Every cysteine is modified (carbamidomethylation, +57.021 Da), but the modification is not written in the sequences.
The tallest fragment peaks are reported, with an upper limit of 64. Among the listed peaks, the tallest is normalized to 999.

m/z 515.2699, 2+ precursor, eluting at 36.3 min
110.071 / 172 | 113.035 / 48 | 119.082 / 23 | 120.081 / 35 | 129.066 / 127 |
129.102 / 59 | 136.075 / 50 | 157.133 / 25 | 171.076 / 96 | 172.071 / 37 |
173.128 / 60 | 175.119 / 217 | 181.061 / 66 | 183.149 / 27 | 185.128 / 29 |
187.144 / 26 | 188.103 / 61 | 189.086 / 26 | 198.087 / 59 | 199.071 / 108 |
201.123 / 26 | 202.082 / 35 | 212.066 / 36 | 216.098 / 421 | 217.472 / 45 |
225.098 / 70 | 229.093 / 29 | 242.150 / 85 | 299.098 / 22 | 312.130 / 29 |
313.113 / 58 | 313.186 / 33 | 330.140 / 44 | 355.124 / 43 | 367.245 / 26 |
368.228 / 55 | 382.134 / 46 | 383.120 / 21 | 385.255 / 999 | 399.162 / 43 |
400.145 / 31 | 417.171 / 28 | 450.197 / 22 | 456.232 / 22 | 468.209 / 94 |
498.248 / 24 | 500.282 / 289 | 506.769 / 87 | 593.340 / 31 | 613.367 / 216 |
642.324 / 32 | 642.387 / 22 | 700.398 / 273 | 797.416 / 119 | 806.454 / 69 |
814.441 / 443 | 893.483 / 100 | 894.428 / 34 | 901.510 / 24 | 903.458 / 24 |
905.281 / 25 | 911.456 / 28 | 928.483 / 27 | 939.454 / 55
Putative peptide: TNNSLDPIR (secure, 99%)
PTMs: none; Calculated mass: 1028.5251 Da; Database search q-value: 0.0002; Taxon: Phaffia rhodozyma
Annotated peaks:
SL-CO internal 173.128
y1 175.119
a2 188.103
b2-H2O 198.087
b2-NH3 199.071
SL internal 201.123
NS internal 202.082
b2 216.098
NN internal 229.093
b3-H2O 312.130
b3-NH3 313.113
b3 330.140
y3-H2O 367.245
y3-NH3 368.228
y3 385.255
b4-H2O 399.162
b4-NH3 400.145
b4 417.171
y8-NH3^2 456.232
y4 500.282
y5 613.367
y6 700.398
y7-NH3 797.416
y7 814.441
y8-NH3 911.456
y8 928.483

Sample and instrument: Taxon: Phaffia rhodozyma. The sample: strain: CBS 6938; genotype: wild type; material: cells; time: 12 h culture; extract: K-ε-GG ubiquitin remnant peptide enrichment. Proteolysis was carried out with trypsin. Peptides were fragmented with HCD and the spectra were recorded on Q Exactive HF-X.